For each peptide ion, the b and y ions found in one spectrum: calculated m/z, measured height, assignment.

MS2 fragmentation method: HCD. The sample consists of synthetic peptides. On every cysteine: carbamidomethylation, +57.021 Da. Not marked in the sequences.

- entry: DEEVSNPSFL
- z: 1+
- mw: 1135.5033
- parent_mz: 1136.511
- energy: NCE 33
Peak m/z                  Relative intensity [%]    annotation
=============================================================================
132.1019                  1                         y1+
245.0768                  44                        b2+
279.1703                  40                        y2+
366.2024                  9                         y3+
374.1194                  94                        b3+
463.2551                  100                       y4+
473.1878                  22                        b4+
560.2198                  7                         b5+
577.2980                  5                         y5+
664.3301                  1                         y6+
674.2628                  2                         b6+
771.3156                  1                         b7+
858.3476                  1                         b8+
//

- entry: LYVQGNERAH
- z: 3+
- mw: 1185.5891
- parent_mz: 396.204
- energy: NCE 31
Peak m/z                  Relative intensity [%]    annotation
=============================================================================
156.0768                  78                        y1+
192.1111                  2                         y3++
227.1139                  6                         y2+
277.1547                  13                        b2+
313.6539                  4                         y5++
342.1646                  9                         y6++
383.2150                  7                         y3+
406.1939                  24                        y7++
455.7281                  18                        y8++
512.2576                  7                         y4+
537.2598                  3                         y9++
626.3005                  6                         y5+
683.3220                  100                       y6+
811.3806                  42                        y7+
910.4490                  3                         y8+
//

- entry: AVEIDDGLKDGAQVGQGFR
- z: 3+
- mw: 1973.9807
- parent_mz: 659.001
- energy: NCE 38
Peak m/z                  Relative intensity [%]    annotation
=============================================================================
171.1128                  100                       b2+
175.1190                  24                        y1+
300.1554                  36                        b3+
322.1874                  5                         y2+
379.2088                  20                        y3+
413.2395                  1                         b4+
507.2674                  12                        y4+
528.2664                  1                         b5+
564.2889                  83                        y5+
581.8018                  24                        y11++
638.3439                  3                         y12++
643.2933                  2                         b6+
663.3573                  41                        y6+
666.8546                  11                        y13++
700.3148                  1                         b7+
724.3680                  8                         y14++
781.8815                  11                        y15++
791.4158                  22                        y7+
838.4235                  6                         y16++
862.4530                  10                        y8+
902.9448                  5                         y17++
919.4744                  53                        y9+
1034.5013                 58                        y10+
1056.5208                 1                         b10+
1162.5963                 25                        y11+
1184.5793                 1                         b12+
1275.6804                 2                         y12+
1332.7019                 3                         y13+
1447.7288                 2                         y14+
1562.7557                 3                         y15+
//

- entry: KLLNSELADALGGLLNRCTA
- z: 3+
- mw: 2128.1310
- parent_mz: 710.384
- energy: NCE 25
Peak m/z                  Relative intensity [%]    annotation
=============================================================================
191.1026                  19                        y2+
242.1863                  3                         b2+
351.1333                  11                        y3+
367.6843                  12                        y6++
424.2263                  9                         y7++
452.7371                  17                        y8++
481.2478                  35                        y9++
492.7717                  23                        b9++
507.2344                  19                        y4+
528.2902                  70                        b10++
537.7899                  18                        y10++
584.8323                  27                        b11++
613.3430                  30                        b12++
621.2773                  100                       y5+
641.8537                  63                        b13++
685.3879                  10                        b6+
698.3958                  46                        b14++
734.3614                  95                        y6+
754.9377                  16                        b15++
798.4720                  7                         b7+
847.4454                  19                        y7+
890.0098                  42                        b17++
904.4669                  34                        y8+
944.4833                  15                        y18++
961.4884                  93                        y9+
970.0251                  32                        b18++
984.5360                  19                        b9+
1020.5490                 9                         b19++
1055.5731                 63                        b10+
1168.6572                 19                        b11+
1225.6787                 9                         b12+
1282.7002                 19                        b13+
1395.7842                 4                         b14+
//

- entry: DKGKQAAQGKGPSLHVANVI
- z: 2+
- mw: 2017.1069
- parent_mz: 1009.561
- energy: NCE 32
Peak m/z                  Relative intensity [%]    annotation
=============================================================================
244.1292                  11                        b2+
429.2456                  22                        b4+
557.3042                  17                        b5+
628.3413                  21                        b6+
652.3777                  16                        y6+
699.3784                  21                        b7+
752.4050                  42                        b15++
801.9391                  74                        b16++
827.4370                  22                        b8+
837.4577                  48                        b17++
859.4890                  7                         y17++
884.4584                  9                         b9+
887.9998                  17                        y18++
894.4792                  62                        b18++
944.0134                  100                       b19++
949.5466                  7                         y9+
952.0472                  29                        y19++
1006.5680                 14                        y10+
1012.5534                 17                        b10+
1134.6630                 7                         y11+
1191.6844                 19                        y12+
1461.8173                 8                         y15+
//

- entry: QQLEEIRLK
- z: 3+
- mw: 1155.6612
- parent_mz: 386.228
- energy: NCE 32
Peak m/z                  Relative intensity [%]    annotation
=============================================================================
147.1128                  39                        y1+
208.6526                  2                         y3++
257.1244                  6                         b2+
260.1969                  17                        y2+
265.1947                  50                        y4++
329.7159                  17                        y5++
370.2085                  2                         b3+
394.2372                  21                        y6++
416.2980                  68                        y3+
449.2431                  7                         b7++
450.7793                  19                        y7++
505.7851                  25                        b8++
529.3820                  86                        y4+
658.4246                  100                       y5+
787.4672                  67                        y6+
900.5513                  5                         y7+
//

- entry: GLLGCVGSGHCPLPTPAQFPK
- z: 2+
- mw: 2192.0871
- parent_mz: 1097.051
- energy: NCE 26
Peak m/z                  Relative intensity [%]    annotation
=============================================================================
244.1656                  58                        y2+
391.2340                  36                        y3+
687.3824                  88                        y6+
797.3958                  11                        y15++
885.4828                  100                       y8+
901.9374                  14                        b18++
926.9453                  12                        y17++
938.4512                  27                        b10+
955.4560                  52                        y18++
975.4717                  36                        b19++
1011.9980                 41                        y19++
1095.6198                 75                        y10+
1098.4819                 56                        b11+
1255.6504                 51                        y11+
1308.6188                 84                        b13+
1392.7092                 13                        y12+
1506.7192                 35                        b15+
1593.7842                 45                        y15+
1949.9360                 12                        b19+
//

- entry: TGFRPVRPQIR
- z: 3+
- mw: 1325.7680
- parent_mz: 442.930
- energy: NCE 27
Peak m/z                  Relative intensity [%]    annotation
=============================================================================
159.0764                  23                        b2+
175.1190                  40                        y1+
257.1608                  22                        y4++
288.2030                  7                         y2+
306.1448                  3                         b3+
335.2114                  2                         y5++
407.7378                  73                        b7++
416.2616                  2                         y3+
433.2720                  100                       y7++
462.2459                  14                        b4+
513.3143                  83                        y4+
520.2934                  19                        b9++
576.8354                  97                        b10++
584.8568                  3                         y9++
613.3674                  3                         y10++
658.3671                  6                         b6+
//

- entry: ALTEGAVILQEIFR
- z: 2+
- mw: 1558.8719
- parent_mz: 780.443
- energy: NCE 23
Peak m/z                  Relative intensity [%]    annotation
=============================================================================
175.1190                  8                         y1+
185.1284                  16                        b2+
286.1761                  11                        b3+
322.1874                  18                        y2+
415.2187                  6                         b4+
435.2714                  10                        y3+
472.2402                  6                         b5+
543.2773                  28                        b6+
564.3140                  12                        y4+
642.3457                  30                        b7+
688.3826                  23                        y12++
692.3726                  41                        y5+
755.4298                  18                        b8+
805.4567                  71                        y6+
868.5139                  9                         b9+
918.5407                  100                       y7+
1017.6091                 65                        y8+
1088.6462                 18                        y9+
1145.6677                 47                        y10+
1274.7103                 13                        y11+
1375.7579                 9                         y12+
//

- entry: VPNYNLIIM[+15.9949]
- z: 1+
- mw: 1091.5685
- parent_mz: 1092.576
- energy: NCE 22
Peak m/z                  Relative intensity [%]    annotation
=============================================================================
166.0532                  1                         y1+
197.1284                  1                         b2+
279.1373                  4                         y2+
311.1714                  1                         b3+
392.2214                  2                         y3+
474.2347                  4                         b4+
505.3054                  3                         y4+
588.2776                  12                        b5+
619.3484                  6                         y5+
701.3617                  44                        b6+
782.4117                  4                         y6+
814.4457                  100                       b7+
896.4546                  5                         y7+
927.5298                  76                        b8+
993.5074                  7                         y8+
//

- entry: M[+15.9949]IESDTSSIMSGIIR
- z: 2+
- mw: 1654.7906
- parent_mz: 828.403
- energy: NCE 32
Peak m/z                  Relative intensity [%]    annotation
=============================================================================
175.1190                  22                        y1+
261.1267                  64                        b2+
288.2030                  10                        y2+
390.1693                  43                        b3+
545.3406                  22                        y5+
676.3810                  38                        y6+
789.4651                  17                        y7+
876.4971                  38                        y8+
963.5292                  46                        y9+
1064.5769                 52                        y10+
1179.6038                 32                        y11+
1266.6359                 73                        y12+
1395.6785                 100                       y13+
//

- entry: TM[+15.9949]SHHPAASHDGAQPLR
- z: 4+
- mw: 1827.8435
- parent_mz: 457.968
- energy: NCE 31
Peak m/z                  Relative intensity [%]    annotation
=============================================================================
175.1190                  17                        y1+
193.1315                  16                        y3++
249.0903                  12                        b2+
305.6237                  9                         b5++
358.4909                  8                         b10+++
385.2558                  100                       y3+
396.8332                  16                        b11+++
407.2108                  53                        y12+++
415.8404                  35                        b12+++
439.5194                  8                         b13+++
452.8971                  13                        y13+++
473.1813                  22                        b4+
498.5834                  15                        y14+++
513.3143                  25                        y4+
526.2676                  21                        y10++
527.5941                  48                        y15+++
561.7861                  25                        y11++
576.6059                  24                        y16+++
584.3515                  14                        y5+
610.3126                  62                        y12++
641.3729                  42                        y6+
678.8420                  25                        y13++
756.3999                  32                        y7+
//

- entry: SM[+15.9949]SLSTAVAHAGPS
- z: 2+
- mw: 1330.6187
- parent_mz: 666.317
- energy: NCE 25
Peak m/z                  Relative intensity [%]    annotation
=============================================================================
203.1026                  26                        y2+
235.0747                  90                        b2+
260.1241                  8                         y3+
322.1067                  52                        b3+
331.1612                  8                         y4+
435.1908                  28                        b4+
449.2249                  1                         y10++
468.2201                  23                        y5+
501.2397                  1                         b10++
522.2228                  13                        b5+
536.7582                  1                         b11++
539.2573                  44                        y6+
549.2829                  2                         y12++
565.2690                  4                         b12++
613.7953                  4                         b13++
622.8006                  5                         y13++
623.2705                  5                         b6+
638.3256                  44                        y7+
694.3076                  6                         b7+
709.3628                  37                        y8+
793.3760                  7                         b8+
810.4105                  42                        y9+
864.4131                  3                         b9+
897.4424                  100                       y10+
1001.4720                 4                         b10+
1010.5266                 20                        y11+
1072.5092                 4                         b11+
1097.5586                 70                        y12+
1129.5306                 11                        b12+
//

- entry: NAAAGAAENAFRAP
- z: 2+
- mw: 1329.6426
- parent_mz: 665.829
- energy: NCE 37
Peak m/z                  Relative intensity [%]    annotation
=============================================================================
116.0706                  26                        y1+
186.0873                  100                       b2+
187.1077                  7                         y2+
257.1244                  72                        b3+
328.1616                  8                         b4+
343.2088                  11                        y3+
385.1830                  7                         b5+
490.2773                  18                        y4+
502.2514                  2                         y10++
561.3143                  11                        y5+
675.3573                  31                        y6+
804.3999                  27                        y7+
875.4370                  41                        y8+
946.4741                  17                        y9+
1003.4955                 63                        y10+
1074.5327                 51                        y11+
1144.5494                 2                         b12+
1145.5698                 23                        y12+
1216.6069                 2                         y13+
//